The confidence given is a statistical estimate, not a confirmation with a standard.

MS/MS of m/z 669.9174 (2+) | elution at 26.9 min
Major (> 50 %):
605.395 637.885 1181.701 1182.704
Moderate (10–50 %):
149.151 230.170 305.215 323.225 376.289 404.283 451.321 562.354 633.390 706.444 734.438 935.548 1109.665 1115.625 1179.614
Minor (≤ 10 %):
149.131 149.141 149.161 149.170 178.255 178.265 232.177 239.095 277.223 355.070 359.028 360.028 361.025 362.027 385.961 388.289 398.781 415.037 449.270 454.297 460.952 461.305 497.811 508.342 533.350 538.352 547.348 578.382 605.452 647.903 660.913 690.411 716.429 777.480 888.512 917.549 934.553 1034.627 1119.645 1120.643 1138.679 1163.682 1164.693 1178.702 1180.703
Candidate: (tmtpro)-VGTATPGK(tmtpro)
Posterior probability: 99%
Chemical formula: C47[13C]14H105N11[15N]4O17
Theoretical neutral mass: 1337.8164 Da
Error: +2.9 ppm
Backbone bonds with an ion: 7 of 7
Assigned peaks: y1 451.321, y2 508.342, y3 605.395, y4 706.444, y5 777.480, y7 935.548, b1 404.283, b2 461.305, b3 562.354, b4 633.390, b5 734.438, b7 888.512, b5-H2O 716.429, a1 376.289, parent-H2O(2+) 660.913, cleaved tag 305.215

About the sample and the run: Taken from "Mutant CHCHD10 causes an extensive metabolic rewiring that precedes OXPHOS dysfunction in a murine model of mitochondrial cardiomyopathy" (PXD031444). The sample analysed here came from Mus musculus. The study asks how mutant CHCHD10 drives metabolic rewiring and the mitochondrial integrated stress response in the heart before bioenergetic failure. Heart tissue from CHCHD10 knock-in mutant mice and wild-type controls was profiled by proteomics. Heart tissue was minced, homogenized and lysed in 9 M urea, 50 mM Tris pH 8 with phosphatase and protease inhibitors. LC-MS/MS was run on an Orbitrap Fusion Lumos. Experimental condition: material: heart. The peptides result from digestion with trypsin. Measured on Orbitrap Fusion Lumos (HCD).